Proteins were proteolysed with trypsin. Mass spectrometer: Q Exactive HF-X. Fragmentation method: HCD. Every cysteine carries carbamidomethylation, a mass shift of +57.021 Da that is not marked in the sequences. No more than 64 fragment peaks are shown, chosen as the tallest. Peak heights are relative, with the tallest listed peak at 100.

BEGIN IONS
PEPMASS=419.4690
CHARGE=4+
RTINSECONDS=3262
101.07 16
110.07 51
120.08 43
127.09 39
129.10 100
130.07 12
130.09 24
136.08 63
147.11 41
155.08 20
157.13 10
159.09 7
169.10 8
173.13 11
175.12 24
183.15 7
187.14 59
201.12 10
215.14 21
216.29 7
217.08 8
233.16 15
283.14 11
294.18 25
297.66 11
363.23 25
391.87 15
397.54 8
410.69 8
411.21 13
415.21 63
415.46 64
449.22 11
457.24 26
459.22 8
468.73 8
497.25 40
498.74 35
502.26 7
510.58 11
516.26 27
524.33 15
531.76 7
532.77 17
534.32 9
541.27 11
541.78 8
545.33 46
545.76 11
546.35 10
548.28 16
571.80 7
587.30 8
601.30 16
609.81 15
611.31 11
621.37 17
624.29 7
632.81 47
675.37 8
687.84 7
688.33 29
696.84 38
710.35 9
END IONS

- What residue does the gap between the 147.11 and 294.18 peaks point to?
  Spacing 147.07 -> phenylalanine (F), residue mass 147.07.

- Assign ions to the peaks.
  147.11 y1, 294.18 y2, 457.24 y3, 297.66 y4 2+, 632.81 y10 2+, 696.84 y11 2+, 497.25 y12 3+, 516.26 y13 3+, 609.81 b11 2+, 129.10 y1-H2O, 130.09 y1-NH3, 410.69 y6-NH3 2+, 545.76 y8-H2O 2+, 687.84 y11-H2O 2+, 688.33 y11-NH3 2+, 169.10 b2-NH3, 411.21 b8-NH3 2+, 532.77 b10-NH3 2+, 601.30 b11-NH3 2+, 415.21 precursor-NH3 4+, 127.09 internal GP-CO, 155.08 internal GP, 101.07 imm Q, 110.07 imm H, 120.08 imm F, 136.08 imm Y, 159.09 imm W, 415.46 precursor-NH3 4+ isotope

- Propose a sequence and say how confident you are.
  KGPQGVRDWGHYFK (99%)

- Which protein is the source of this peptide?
  Keratin, type I cytoskeletal 18 (Krt18, P05784), residues 111 to 124.